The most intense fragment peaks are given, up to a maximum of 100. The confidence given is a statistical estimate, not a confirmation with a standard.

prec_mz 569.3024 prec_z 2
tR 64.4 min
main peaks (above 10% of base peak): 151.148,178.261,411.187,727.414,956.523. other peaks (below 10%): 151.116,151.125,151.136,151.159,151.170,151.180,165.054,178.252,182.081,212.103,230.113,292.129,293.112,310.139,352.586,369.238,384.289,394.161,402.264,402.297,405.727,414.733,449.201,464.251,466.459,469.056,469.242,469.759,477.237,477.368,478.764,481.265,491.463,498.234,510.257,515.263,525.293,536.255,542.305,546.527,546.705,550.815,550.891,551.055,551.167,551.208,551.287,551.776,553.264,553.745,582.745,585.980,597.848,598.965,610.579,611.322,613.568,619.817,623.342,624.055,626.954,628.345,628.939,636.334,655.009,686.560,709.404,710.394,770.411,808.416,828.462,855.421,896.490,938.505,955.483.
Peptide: QPAAFIVTQY
Estimated probability: 0.99
Runners-up: none found
Modifications: none | Calculated monoisotopic mass: 1136.5866 Da | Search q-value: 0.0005 | From protein: Receptor-type tyrosine-protein phosphatase kappa (PTPRK, Q15262) | Residues: 1240-1249 | Species: Homo sapiens | Neutral mass: 1136.590 Da
Ion assignments:
182.081: y1
212.103: int TQ-18
230.113: int TQ
292.129: y2-18
293.112: y2-17
310.139: y2
394.161: y3-17
411.187: y3
498.234: b5-17
510.257: y4
515.263: b5
611.322: b6-17
623.342: y5
628.345: b6
709.404: b7-18
710.394: b7-17
727.414: b7
770.411: y6
828.462: b8
938.505: b9-18
956.523: b9

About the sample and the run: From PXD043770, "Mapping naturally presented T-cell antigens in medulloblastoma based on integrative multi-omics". The sample was taken from Homo sapiens. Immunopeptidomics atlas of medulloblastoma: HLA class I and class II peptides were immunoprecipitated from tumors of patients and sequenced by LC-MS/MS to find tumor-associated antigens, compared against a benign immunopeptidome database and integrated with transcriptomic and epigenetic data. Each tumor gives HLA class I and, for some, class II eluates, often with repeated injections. Sample conditions: material: brain tumor tissue; clinical group: medulloblastoma; extract: HLA class I immunoprecipitation (W6/32). The analysis was done without digesting the sample with a protease. Mass spectrometer: Orbitrap Fusion Lumos. Fragmentation method: CID.